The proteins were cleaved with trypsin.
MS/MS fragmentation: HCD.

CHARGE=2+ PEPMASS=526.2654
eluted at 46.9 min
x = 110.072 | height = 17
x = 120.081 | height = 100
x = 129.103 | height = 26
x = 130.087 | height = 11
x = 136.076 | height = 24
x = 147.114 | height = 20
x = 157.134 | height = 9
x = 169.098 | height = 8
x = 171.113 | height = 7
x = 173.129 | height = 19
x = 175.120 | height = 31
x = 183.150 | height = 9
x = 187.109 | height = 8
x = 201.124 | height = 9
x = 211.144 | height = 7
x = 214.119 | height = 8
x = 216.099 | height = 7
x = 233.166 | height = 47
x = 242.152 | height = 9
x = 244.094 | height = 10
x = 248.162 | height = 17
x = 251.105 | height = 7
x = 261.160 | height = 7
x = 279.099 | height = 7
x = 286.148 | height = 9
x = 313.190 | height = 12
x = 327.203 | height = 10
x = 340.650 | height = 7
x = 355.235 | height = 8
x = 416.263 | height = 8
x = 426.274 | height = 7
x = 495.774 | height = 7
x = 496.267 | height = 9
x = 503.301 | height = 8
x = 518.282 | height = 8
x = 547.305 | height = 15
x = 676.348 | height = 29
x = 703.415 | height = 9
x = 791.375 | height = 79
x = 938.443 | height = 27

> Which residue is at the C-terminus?
That is arginine (R).

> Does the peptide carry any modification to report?
Negative.

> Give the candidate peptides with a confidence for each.
LFDEMLQR
Match confidence: secure

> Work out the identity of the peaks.
120.081,imm. F
175.120,y1
233.166,a2
242.152,int. LQ
261.160,b2
286.148,y2-NH3
416.263,y3
547.305,y4
676.348,y5
791.375,y6
938.443,y7

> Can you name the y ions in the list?
y1, y3, y4, y5, y6 and y7.